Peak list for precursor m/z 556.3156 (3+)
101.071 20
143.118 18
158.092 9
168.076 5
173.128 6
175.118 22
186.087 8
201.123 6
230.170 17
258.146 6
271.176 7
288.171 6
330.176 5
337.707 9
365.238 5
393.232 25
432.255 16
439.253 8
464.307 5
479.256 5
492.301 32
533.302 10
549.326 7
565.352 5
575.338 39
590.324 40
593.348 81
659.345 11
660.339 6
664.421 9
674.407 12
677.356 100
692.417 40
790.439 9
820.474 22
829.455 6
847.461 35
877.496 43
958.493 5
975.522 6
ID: (tmt)-YVTVQGISGTGSLR
Confidence: high, 99%
Calculated monoisotopic mass: 1665.9253 Da
Bonds covered: 11 of 13
Protein match: Aspartate aminotransferase, mitochondrial (GOT2, P00508)
Species: Gallus gallus
Residues whose order the peaks leave open: G11-L13
Peak annotations: 175.118 [y1], 432.255 [y4], 533.302 [y5], 590.324 [y6], 677.356 [y7], 790.439 [y8], 847.461 [y9], 975.522 [y10], 393.232 [b1], 492.301 [b2], 593.348 [b3], 692.417 [b4], 820.474 [b5], 877.496 [b6], 158.092 [y1-NH3], 271.176 [y2-NH3], 258.146 [y5-H2O^2+], 659.345 [y7-H2O], 330.176 [y7-H2O^2+], 829.455 [y9-H2O], 958.493 [y10-NH3], 479.256 [y10-H2O^2+], 575.338 [b3-H2O], 674.407 [b4-H2O], 365.238 [a1], 464.307 [a2], 565.352 [a3], 664.421 [a4], 173.128 [int. VT-CO], 186.087 [int. QG], 201.123 [int. VT], 101.071 [Q immonium], 230.170 [whole tag]

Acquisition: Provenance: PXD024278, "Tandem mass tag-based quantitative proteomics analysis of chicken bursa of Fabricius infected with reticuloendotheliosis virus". Species: Gallus gallus. Experimental condition: strain: specific-pathogen-free chicken; material: bursa of Fabricius; fraction: 8. The proteins had been digested by trypsin. Which instrument and fragmentation? Q Exactive Plus and HCD.